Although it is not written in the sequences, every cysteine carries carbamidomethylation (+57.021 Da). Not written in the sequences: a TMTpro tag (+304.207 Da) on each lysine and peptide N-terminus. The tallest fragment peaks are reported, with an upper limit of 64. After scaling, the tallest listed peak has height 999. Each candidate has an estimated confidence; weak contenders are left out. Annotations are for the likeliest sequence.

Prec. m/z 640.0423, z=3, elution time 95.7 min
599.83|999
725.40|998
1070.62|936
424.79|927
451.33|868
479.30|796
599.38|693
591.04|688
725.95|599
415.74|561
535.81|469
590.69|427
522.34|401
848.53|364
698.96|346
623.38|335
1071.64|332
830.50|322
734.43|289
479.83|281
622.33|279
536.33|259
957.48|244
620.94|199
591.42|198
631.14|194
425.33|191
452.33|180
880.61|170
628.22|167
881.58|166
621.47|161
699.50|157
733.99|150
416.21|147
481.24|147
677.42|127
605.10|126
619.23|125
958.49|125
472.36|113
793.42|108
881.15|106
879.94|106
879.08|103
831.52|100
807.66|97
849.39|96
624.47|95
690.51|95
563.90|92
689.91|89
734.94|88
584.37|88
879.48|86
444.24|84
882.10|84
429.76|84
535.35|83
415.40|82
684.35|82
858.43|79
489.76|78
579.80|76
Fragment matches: 451.33 = y1 +K | 522.34 = y2 +A | 623.38 = y3 +T | 848.53 = y6 +PGA | 424.79 = y6++ | 481.24 = y7++ +L | 858.43 = b4 | 957.48 = b5 +V | 1070.62 = b6 +L | 535.81 = b6++ | 584.37 = b7++ +P | 698.96 = b10++ +GAT | 677.42 = y4-NH3 | 689.91 = b10-H2O++ | 725.40 = b11-H2O++ | 734.43 = b11++ or y5-NH3 | 452.33 = y1 13C | 624.47 = y3 13C | 849.39 = y6 13C | 958.49 = b5 13C | 1071.64 = b6 13C
Call: MQFFVLPGATAK
ID confidence: high
PTMs: only the fixed ones
Calculated monoisotopic mass: 1917.1043 Da
Matched intensity: 43%
Bond coverage: 7 of 11
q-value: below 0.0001
Source protein: DNA primase/polymerase bifunctional N-terminal domain-containing protein (KY5_3560, A0A291QAJ0)
Position in protein: 136-147
Organism: Streptomyces formicae
Measured neutral mass: 1917.105 Da
Residues the ladder does not order: M1-F4, G8-A9

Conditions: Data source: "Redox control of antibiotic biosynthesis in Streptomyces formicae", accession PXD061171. This sample is of Streptomyces formicae origin. Recorded for this sample: material: whole-cell biomass; medium: SFM agar; time: 5 days growth. Peptides were produced with trypsin as the protease. Tandem mass spectra were obtained on Orbitrap Eclipse by means of CID fragmentation. Expect fragment mass errors of up to 0.5 m/z.